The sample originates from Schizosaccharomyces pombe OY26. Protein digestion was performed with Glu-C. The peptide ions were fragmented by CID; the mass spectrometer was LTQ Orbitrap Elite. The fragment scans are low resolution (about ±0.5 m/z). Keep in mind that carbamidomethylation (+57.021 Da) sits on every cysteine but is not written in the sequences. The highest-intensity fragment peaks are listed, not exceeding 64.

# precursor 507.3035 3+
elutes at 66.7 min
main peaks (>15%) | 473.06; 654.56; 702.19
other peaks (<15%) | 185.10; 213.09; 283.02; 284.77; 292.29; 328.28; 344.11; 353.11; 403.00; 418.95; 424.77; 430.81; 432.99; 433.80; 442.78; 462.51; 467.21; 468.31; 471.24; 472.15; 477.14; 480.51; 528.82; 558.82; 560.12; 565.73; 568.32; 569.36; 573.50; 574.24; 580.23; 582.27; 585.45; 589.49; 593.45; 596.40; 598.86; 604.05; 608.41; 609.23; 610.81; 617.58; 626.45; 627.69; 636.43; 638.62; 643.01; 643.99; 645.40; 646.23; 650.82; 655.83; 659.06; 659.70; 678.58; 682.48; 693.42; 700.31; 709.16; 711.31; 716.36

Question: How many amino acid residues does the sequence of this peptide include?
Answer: A total of 15 residues.

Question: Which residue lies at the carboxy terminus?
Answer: Lysine [K].

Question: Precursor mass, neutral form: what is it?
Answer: 1518.889 Da, from (m/z − 1.00728) × 3.

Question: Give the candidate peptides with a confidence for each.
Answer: VLTARLPNSPGGPLK
Assignment confidence: high
Not ruled out: -

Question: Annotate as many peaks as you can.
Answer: 654.56 = b6 or y13++, 702.19 = y14-H2O++, 328.28 = y7++, 604.05 = y12++, 213.09 = b2, 284.77 = y6++

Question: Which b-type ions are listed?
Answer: b2.